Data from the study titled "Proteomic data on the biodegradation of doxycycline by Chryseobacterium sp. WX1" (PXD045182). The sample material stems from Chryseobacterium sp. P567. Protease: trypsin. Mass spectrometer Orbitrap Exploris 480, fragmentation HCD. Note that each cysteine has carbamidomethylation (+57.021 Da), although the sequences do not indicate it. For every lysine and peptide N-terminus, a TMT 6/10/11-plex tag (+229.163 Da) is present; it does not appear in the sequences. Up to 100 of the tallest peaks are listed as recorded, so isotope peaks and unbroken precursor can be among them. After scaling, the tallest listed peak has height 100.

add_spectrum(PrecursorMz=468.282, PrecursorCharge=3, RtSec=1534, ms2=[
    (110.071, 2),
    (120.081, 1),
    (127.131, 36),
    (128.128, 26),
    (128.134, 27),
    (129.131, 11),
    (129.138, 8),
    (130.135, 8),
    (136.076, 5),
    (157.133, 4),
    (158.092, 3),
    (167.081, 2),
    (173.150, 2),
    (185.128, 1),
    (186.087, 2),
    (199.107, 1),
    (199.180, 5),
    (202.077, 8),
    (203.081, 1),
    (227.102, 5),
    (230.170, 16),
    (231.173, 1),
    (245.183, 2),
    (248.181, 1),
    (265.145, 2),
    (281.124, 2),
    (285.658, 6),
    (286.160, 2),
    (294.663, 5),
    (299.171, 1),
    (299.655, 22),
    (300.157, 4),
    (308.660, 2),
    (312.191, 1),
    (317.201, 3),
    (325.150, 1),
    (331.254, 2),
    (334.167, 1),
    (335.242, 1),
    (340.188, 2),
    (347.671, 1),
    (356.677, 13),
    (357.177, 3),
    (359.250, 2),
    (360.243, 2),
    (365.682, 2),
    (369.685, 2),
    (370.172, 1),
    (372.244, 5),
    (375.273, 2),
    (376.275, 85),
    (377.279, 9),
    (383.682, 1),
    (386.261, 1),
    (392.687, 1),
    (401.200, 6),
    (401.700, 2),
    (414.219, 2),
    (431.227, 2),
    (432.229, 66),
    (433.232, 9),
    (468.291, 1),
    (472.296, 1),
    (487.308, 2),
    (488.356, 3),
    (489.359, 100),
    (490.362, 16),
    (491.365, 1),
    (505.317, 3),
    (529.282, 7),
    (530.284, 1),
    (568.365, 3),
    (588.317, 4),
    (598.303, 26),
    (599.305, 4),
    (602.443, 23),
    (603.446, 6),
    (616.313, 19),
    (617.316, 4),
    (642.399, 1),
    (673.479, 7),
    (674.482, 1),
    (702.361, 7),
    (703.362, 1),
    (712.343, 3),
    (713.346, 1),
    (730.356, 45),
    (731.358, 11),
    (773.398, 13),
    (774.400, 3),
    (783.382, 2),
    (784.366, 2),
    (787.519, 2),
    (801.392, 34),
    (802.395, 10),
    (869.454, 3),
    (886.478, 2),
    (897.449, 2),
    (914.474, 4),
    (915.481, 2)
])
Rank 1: SDPSNALIK (prob. 0.99)
Modifications: only the fixed ones
Chemical formula: C56[13C]8H109N13[15N]2O19
Share of listed intensity explained: 83%
Precursor neutral mass: 1401.824 Da
Termini: one end was not made by the enzyme
Peaks accounted for: 376.28 y_1 | 489.36 y_2 | 245.18 y_2²⁺ | 602.44 y_3 | 673.48 y_4 | 787.52 y_5 | 317.20 b_1 | 432.23 b_2 | 529.28 b_3 | 616.31 b_4 | 730.36 b_5 | 801.39 b_6 | 914.47 b_7 | 359.25 y_1-NH3 | 414.22 b_2-H2O | 598.30 b_4-H2O | 712.34 b_5-H2O | 783.38 b_6-H2O | 784.37 b_6-NH3 | 897.45 b_7-NH3 | 588.32 a_4 | 702.36 a_5 | 773.40 a_6 | 886.48 a_7 | 157.13 AL-CO internal | 158.09 NA-CO internal | 185.13 AL internal | 186.09 NA internal | 299.17 NAL internal | 370.17 PSNA internal | 230.17 whole tag | 127.13 reporter | 128.13 reporter | 128.13 reporter | 129.13 reporter | 129.14 reporter | 130.14 reporter | 231.17 whole tag 13C | 377.28 y_1 13C | 433.23 b_2 13C | 490.36 y_2 13C | 491.37 y_2 13C2 | 530.28 b_3 13C | 599.31 b_4-H2O 13C | 603.45 y_3 13C | 617.32 b_4 13C | 674.48 y_4 13C | 703.36 a_5 13C | 713.35 b_5-H2O 13C | 731.36 b_5 13C | 774.40 a_6 13C | 802.40 b_6 13C | 915.48 b_7 13C